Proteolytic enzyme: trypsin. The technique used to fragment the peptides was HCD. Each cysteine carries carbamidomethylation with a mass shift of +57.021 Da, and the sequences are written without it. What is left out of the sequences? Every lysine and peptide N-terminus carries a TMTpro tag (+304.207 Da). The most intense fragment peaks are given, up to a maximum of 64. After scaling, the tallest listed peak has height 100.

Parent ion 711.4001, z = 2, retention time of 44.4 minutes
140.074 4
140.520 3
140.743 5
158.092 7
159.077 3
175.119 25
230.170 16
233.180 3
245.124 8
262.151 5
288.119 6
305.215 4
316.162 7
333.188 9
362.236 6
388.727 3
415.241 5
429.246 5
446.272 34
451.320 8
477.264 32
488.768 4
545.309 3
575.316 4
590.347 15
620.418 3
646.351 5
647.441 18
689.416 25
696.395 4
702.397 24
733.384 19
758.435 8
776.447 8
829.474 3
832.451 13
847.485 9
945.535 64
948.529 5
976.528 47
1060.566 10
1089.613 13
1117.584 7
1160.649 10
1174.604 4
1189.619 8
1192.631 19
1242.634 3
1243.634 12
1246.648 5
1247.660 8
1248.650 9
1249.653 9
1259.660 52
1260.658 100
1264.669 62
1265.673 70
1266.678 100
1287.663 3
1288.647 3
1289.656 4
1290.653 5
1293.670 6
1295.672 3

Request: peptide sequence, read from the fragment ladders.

The precursor ion at m/z 711.4001 carries charge 2+, so its neutral mass is 1420.786 Da.

The y ladder begins at 19.018 (water plus a proton) and is read from the C-terminus:
y1 175.119: +156.101 = R
y2 262.151: +87.032 = S
y3 333.188: +71.037 = A
y4 446.272: +113.084 = L/I
y5 575.316: +129.044 = E
y6 646.351: +71.035 = A
y7 733.384: +87.033 = S
y8 832.451: +99.067 = V
y9 945.535: +113.084 = L/I
y10 1060.566: +115.031 = D
Final y -> MH+: 361.23 = G with the terminal +304.21

The b ions, taken from the N-terminus, build up from a proton (1.007):
b1 362.236: +361.229 = G with the terminal +304.21
b2 477.264: +115.028 = D
b3 590.347: +113.083 = L/I
b4 689.416: +99.069 = V
b5 776.447: +87.031 = S
b6 847.485: +71.038 = A
b7 976.528: +129.043 = E
b8 1089.613: +113.085 = L/I
b9 1160.649: +71.036 = A
Last b ion to MH+ minus water: 243.13 = tentatively R + S, order unknown

The matched sequence, GDLVSAEIASR, has a theoretical mass of 1420.785 Da. The steps do not tell L from I, so the letters chosen there are not shown by the ladders.

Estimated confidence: 0.99
Ions assigned: 175.119 = y1 | 262.151 = y2 | 333.188 = y3 | 446.272 = y4 | 575.316 = y5 | 646.351 = y6 | 733.384 = y7 | 832.451 = y8 | 945.535 = y9 | 1060.566 = y10 | 362.236 = b1 | 477.264 = b2 | 590.347 = b3 | 689.416 = b4 | 776.447 = b5 | 847.485 = b6 | 976.528 = b7 | 1089.613 = b8 | 1160.649 = b9 | 158.092 = y1-NH3 | 245.124 = y2-NH3 | 316.162 = y3-NH3 | 429.246 = y4-NH3 | 758.435 = b5-H2O | 829.474 = b6-H2O | 948.529 = a7 | 702.397 = precursor-H2O²⁺ | 159.077 = int SA | 288.119 = int SAE | 305.215 = intact tag